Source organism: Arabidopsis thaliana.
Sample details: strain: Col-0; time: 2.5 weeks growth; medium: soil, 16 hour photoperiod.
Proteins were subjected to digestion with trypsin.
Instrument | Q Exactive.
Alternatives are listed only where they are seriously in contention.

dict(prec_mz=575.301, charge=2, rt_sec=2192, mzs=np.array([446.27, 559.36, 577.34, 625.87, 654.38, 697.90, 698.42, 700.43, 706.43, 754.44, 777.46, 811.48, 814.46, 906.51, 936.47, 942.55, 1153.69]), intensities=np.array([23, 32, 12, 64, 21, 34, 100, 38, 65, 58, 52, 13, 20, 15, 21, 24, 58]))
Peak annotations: 446.27 -> y4, 559.36 -> y5 +L, 706.43 -> y6 +F, 777.46 -> y7 +A, 906.51 -> y8 +E
Top candidate: AGDEAFLSALR
Reliability: 0.99
Other candidates: none found
Modifications: none
Calculated monoisotopic mass: 1148.5826 Da
Bonds covered: 5 of 10
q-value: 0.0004
Measured neutral mass: 1148.587 Da